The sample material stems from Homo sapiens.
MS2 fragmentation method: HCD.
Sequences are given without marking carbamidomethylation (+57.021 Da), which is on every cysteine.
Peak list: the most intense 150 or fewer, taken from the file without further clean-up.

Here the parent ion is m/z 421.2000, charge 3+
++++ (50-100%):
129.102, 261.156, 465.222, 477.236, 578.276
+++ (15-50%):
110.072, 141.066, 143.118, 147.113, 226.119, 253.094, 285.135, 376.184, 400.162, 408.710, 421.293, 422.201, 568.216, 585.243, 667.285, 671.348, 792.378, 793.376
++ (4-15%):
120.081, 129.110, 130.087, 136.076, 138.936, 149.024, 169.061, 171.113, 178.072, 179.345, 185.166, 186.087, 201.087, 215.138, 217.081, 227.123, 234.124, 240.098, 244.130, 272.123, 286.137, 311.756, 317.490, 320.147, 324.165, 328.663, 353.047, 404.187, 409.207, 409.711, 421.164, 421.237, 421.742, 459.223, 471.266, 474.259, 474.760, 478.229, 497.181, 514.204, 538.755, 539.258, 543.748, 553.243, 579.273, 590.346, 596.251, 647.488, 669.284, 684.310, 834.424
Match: ANFHDVTTDNK [99%]
Formula: C53H80N16O20 | Calculated monoisotopic mass: 1260.5735 Da | Precursor error: +3.7 ppm | Explained intensity: 60% | Backbone bonds with an ion: 9 of 10 | Taxon: Homo sapiens | Measured neutral mass: 1260.578 Da | Residues whose order the peaks leave open: A1-N2
Fragment assignments: y1 = 147.113; y2 = 261.156; y3 = 376.184; y4 = 477.236; y5 = 578.276; y7 = 792.378; y8^2 = 465.222; y9^2 = 538.755; b2 = 186.087; b5 = 585.243; b6 = 684.310; y1-18 = 129.102; y1-17 = 130.087; y2-17 = 244.130; y4-18 = 459.223; b2-17 = 169.061; b5-17 = 568.216; b6-17 = 667.285; int(TD) = 217.081; int(HD) = 253.094; int(FH) = 285.135; int(FHD) = 400.162; int(NFHD) = 514.204; immonium H = 110.072; immonium F = 120.081; int(FH) isotope = 286.137; y9^2 isotope = 539.258; y7 isotope = 793.376